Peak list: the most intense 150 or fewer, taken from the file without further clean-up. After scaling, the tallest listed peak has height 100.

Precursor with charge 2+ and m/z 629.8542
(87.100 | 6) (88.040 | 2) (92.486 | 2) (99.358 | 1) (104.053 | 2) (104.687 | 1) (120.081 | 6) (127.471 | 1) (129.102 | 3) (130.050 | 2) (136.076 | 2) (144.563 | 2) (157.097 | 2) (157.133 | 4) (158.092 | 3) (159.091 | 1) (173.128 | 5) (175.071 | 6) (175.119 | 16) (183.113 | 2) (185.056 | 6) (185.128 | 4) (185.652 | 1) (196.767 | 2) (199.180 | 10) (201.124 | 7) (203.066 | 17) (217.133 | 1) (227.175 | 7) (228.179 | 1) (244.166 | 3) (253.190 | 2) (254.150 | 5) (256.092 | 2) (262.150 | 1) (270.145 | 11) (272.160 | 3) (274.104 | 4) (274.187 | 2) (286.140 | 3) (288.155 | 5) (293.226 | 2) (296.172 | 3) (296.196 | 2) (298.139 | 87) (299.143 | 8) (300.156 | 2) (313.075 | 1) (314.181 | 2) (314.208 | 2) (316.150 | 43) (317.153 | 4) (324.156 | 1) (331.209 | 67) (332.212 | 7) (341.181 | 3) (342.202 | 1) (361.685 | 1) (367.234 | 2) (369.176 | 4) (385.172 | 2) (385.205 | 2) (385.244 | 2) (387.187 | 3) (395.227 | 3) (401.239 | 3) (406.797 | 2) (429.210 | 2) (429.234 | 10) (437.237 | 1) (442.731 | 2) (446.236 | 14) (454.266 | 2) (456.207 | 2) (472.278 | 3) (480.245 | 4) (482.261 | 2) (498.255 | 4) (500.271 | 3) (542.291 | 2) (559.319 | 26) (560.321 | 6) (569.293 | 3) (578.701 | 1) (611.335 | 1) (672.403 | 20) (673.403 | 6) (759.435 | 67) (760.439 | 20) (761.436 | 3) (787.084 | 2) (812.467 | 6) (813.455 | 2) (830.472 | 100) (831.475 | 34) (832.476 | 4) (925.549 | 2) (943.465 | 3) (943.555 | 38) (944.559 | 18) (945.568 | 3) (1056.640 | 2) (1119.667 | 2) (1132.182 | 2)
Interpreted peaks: y1 175.119, y2 274.187, y3 331.209, y4 446.236, y5 559.319, y6 672.403, y7 759.435, y8 830.472, y9 943.555, y9++ 472.278, y10 1056.640, b2 203.066, b3 316.150, b4 429.234, b5 500.271, y1-NH3 158.092, y3-NH3 314.181, y4-NH3 429.210, y5-NH3 542.291, y8-H2O 812.467, y9-H2O 925.549, b2-H2O 185.056, b3-H2O 298.139, b5-H2O 482.261, b6-H2O 569.293, a1 88.040, a2 175.071, a3 288.155, a4 401.239, internal GV-CO 129.102, internal GV 157.097, internal LA-CO 157.133, internal SL-CO 173.128, internal SL-H2O 183.113, internal LA 185.128, internal LL-CO 199.180, internal SL 201.124, internal LL 227.175, internal LAS-H2O 254.150, internal LAS 272.160, internal LDG 286.140, internal SLL-H2O 296.196, internal SLL 314.208, internal LLD 342.202, internal LDGV 385.205, internal SLLA 385.244, internal LL isotope 228.179, b3-H2O isotope 299.143, b3 isotope 317.153, y3 isotope 332.212, y5 isotope 560.321, y6 isotope 673.403, y7 isotope 760.439, y7 2nd isotope 761.436, y8 isotope 831.475, y8 2nd isotope 832.476, y9 isotope 944.559, y9 2nd isotope 945.568
Candidates:
#1 DSLLASLLDGVR	99%
Modified residues: none; Chemical formula: C54H95N15O19; Error: +0.8 ppm; Intensity explained: 87%; Backbone bonds with an ion: 10 of 11; Neutral mass: 1257.694 Da; Residues whose order the peaks leave open: D1-S2

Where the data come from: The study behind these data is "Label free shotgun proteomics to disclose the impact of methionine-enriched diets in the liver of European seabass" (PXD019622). Sample from Dicentrarchus labrax. Sample conditions: material: liver; time: 85 days of feeding. Protease: trypsin. The peptides were measured on Q Exactive.